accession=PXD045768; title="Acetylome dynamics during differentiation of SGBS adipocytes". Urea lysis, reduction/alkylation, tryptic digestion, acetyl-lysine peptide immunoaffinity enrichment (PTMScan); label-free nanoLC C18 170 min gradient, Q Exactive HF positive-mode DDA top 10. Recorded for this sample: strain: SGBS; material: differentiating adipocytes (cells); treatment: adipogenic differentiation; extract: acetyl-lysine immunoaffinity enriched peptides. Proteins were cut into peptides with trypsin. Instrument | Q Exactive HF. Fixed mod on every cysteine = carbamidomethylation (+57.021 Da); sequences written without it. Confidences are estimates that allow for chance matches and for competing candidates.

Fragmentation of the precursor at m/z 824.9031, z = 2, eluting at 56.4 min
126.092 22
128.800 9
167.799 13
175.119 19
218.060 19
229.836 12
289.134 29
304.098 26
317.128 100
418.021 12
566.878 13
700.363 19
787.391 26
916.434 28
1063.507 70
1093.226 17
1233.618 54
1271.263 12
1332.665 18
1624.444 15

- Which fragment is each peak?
  175.119  y(1)
700.363  y(6)
787.391  y(7)
916.434  y(8)
1063.507  y(9)
1233.618  y(10)
218.060  b(2)
317.128  b(3)
289.134  a(3)
126.092  imm K(ac)-NH3

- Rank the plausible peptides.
  CGVVK(ac)FESPEVAER (confidence 99%)

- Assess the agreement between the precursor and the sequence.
  Against the calculated m/z of 824.9036, the error is -0.6 ppm.